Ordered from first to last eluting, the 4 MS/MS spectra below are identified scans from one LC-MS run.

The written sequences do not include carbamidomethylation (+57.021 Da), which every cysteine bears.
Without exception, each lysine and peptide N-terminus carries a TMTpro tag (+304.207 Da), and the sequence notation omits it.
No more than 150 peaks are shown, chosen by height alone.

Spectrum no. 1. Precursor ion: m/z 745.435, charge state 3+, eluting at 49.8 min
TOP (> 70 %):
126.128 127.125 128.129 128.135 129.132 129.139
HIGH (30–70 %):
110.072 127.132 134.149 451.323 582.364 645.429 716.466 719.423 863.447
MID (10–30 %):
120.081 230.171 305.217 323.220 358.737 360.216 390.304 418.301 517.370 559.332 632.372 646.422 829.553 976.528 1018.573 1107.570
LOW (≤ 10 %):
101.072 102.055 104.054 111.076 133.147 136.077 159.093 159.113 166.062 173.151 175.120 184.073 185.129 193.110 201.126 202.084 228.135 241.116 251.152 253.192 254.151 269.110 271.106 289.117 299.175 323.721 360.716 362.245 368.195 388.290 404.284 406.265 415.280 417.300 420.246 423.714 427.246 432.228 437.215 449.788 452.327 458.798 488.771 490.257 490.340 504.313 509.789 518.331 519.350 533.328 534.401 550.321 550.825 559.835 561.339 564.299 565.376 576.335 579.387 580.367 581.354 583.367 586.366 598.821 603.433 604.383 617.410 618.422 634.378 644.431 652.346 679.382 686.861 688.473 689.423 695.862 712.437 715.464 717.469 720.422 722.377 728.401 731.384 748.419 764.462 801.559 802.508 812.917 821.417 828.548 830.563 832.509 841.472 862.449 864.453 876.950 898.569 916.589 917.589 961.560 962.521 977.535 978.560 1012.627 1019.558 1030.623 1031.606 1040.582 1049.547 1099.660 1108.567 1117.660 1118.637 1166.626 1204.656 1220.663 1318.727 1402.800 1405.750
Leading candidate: IVQALSNSVGEIHMK
Match probability: 99%
Alternatives: nothing close
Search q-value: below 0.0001
Interpreted peaks: 126.128 tag reporter | 127.125 tag reporter | 129.139 tag reporter | 128.135 tag reporter | 128.129 tag reporter | 129.132 tag reporter | 127.132 tag reporter | 134.149 tag reporter | 716.466 b4 | 582.364 y2 | 110.072 immonium H | 451.323 y1 | 645.429 b3 | 719.423 y3 | 418.301 b1 | 829.553 b5 | 517.370 b2 | 360.216 y3^2+ | 305.217 tag ion | 390.304 a1 | 1018.573 y6 | 717.469 b4 M+1 | 1117.660 b8 | 202.084 int(SN) | 832.509 y4 | 916.589 b6 | 550.321 y7-H2O^2+ | 720.422 y3 M+1 | 830.563 b5 M+1 | 1030.623 b7 | 583.367 y2 M+1 | 104.054 immonium M | 133.147 tag reporter | 1402.800 b11 | 898.569 b6-H2O | 289.117 int(SNS) | 269.110 int(HM) | 101.072 immonium Q | 271.106 int(SNS-H2O) | 228.135 int(VQ) | 251.152 int(IH) | 1405.750 y10 | 360.716 y3^2+ M+1 | 299.175 int(VQA) | 437.215 int(GEIH) | 801.559 a5 | 961.560 y5 | 688.473 a4 | 509.789 y6^2+ | 111.076 immonium H M+1 | 550.825 y7-H2O^2+ M+1 | 102.055 immonium E | 1318.727 y9 | 917.589 b6 M+1 | 452.327 y1 M+1 | 201.126 int(LS) | 185.129 int(AL) | 184.073 int(SN-H2O)

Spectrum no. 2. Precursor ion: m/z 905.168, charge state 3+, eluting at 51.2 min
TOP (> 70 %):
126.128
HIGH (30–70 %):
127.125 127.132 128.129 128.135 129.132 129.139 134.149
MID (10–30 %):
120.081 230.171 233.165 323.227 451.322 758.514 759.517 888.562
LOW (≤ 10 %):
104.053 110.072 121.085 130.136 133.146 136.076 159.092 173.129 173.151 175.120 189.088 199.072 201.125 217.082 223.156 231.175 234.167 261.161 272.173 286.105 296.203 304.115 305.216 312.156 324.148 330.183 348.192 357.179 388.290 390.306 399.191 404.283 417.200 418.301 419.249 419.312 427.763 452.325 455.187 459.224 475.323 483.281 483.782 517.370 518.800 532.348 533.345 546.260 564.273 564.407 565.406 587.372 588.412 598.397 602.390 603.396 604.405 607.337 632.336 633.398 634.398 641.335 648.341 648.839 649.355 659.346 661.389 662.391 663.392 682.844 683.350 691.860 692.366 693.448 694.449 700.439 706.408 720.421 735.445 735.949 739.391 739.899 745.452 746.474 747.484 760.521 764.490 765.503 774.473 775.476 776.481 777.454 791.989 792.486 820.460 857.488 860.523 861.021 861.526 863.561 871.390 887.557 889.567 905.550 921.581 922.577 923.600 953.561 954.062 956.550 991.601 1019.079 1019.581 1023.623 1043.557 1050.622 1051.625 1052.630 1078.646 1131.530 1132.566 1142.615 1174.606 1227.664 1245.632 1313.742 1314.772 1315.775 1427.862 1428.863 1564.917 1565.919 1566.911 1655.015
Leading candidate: IGPQHQAGSDSLLTGMAFFK
Match probability: 90%
Alternatives: nothing close
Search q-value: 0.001
Interpreted peaks: 126.128 tag reporter | 127.125 tag reporter | 129.139 tag reporter | 128.135 tag reporter | 128.129 tag reporter | 127.132 tag reporter | 129.132 tag reporter | 134.149 tag reporter | 120.081 immonium F | 451.322 y1 | 110.072 immonium H | 305.216 tag ion | 418.301 b1 | 130.136 tag reporter | 452.325 y1 M+1 | 700.439 b4 | 483.281 b6^2+ | 598.397 y2 | 390.306 a1 | 683.350 b11-NH3^2+ | 648.341 b10^2+ | 121.085 immonium F M+1 | 133.146 tag reporter | 692.366 b11^2+ M+1 | 691.860 b11^2+ | 104.053 immonium M | 475.323 b2 | 739.391 b12-H2O^2+ | 518.800 b7^2+ | 483.782 b6^2+ M+1 | 739.899 b12-H2O^2+ M+1 | 648.839 b10^2+ M+1 | 419.249 b5^2+
Probably co-isolated: LNEILYPPLK, 2+, precursor 904.57. Ions: 532.348 b2 | 564.407 y2 | 661.389 b3 | 758.514 y4 | 774.473 b4 | 887.557 b5 | 921.581 y5 | 1050.622 b6

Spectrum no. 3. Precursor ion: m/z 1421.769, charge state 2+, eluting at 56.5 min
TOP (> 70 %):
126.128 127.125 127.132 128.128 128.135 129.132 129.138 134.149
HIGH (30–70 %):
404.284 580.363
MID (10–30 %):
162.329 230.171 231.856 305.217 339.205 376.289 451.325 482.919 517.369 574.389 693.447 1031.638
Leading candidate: VLGWGGSYDDDTQLPQILEK
Match probability: 90%
Alternatives: nothing close
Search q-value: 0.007
Interpreted peaks: 128.135 tag reporter | 129.138 tag reporter | 134.149 tag reporter | 128.128 tag reporter | 127.125 tag reporter | 127.132 tag reporter | 126.128 tag reporter | 129.132 tag reporter | 404.284 b1 | 580.363 y2 | 693.447 y3 | 517.369 b2 | 1031.638 y6 | 376.289 a1 | 574.389 b3 | 451.325 y1 | 305.217 tag ion | 339.205 int(QLP)

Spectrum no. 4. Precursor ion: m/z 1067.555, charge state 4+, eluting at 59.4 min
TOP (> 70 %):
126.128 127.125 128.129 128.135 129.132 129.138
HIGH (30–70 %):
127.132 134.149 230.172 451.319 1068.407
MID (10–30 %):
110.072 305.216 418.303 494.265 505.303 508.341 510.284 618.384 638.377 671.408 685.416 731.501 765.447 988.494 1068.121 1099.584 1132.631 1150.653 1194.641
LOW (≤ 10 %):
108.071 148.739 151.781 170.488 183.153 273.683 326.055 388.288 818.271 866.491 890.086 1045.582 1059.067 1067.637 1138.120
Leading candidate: AELFTQSCADLDKWLHGLESQIQSDDYGK
Match probability: 90%
Alternatives: nothing close
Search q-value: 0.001
Interpreted peaks: 127.125 tag reporter | 129.138 tag reporter | 126.128 tag reporter | 128.129 tag reporter | 128.135 tag reporter | 129.132 tag reporter | 134.149 tag reporter | 127.132 tag reporter | 451.319 y1 | 508.341 y2 | 110.072 immonium H | 618.384 b3 | 505.303 b2 | 988.494 y6 | 765.447 b4 | 671.408 y3 | 305.216 tag ion | 866.491 b5

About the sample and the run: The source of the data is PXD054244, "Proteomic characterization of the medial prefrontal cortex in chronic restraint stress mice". The biological material was derived from Mus musculus. Sample conditions: material: medial prefrontal cortex. Protein digestion was performed with trypsin. Data acquired on Orbitrap Fusion Lumos.